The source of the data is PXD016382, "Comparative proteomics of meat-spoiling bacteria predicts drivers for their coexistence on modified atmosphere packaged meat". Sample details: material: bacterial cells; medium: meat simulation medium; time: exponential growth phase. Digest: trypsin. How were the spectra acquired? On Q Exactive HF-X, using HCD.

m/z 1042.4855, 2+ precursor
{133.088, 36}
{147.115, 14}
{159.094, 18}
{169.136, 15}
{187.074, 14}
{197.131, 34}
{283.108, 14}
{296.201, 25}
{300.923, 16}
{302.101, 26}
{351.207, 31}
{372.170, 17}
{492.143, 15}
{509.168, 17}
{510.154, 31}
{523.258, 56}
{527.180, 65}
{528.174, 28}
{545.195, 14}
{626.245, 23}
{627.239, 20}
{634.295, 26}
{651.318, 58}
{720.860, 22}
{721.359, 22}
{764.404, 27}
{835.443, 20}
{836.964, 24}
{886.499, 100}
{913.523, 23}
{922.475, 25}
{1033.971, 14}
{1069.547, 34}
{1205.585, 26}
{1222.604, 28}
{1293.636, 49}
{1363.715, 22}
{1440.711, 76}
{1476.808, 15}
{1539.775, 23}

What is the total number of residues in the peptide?
A total of 19 residues.

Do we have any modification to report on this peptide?
Yes, as follows: oxidation on H9.

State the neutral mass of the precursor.
Applying (m/z − 1.00728) × 2 yields 2082.956 Da.

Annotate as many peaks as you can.
y13 (1440.71) | b5-H2O (527.18) | y6 (651.32) | y5 (523.26) | y12 (1293.64) | y10 (1069.55) | y3 (351.21) | y11 (1222.60) | y7 (764.40) | internal-GED (302.10) | y6-NH3 (634.30) | y11-NH3 (1205.59) | y9 (922.48) | b6-H2O (626.25) | y14 (1539.78) | y13++ 13C (721.36) | y13++ (720.86) | b6-NH3 (627.24) | y8 (835.44) | internal-FAH[+15.9949] (372.17) | internal-GE (187.07) | b5 (545.20) | precursor-NH3++ (1033.97) | b3-H2O (283.11) | y1 (147.12)

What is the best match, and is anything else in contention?
1) ENGEDVFAH[+15.9949]FSAIQGDGFK	highly likely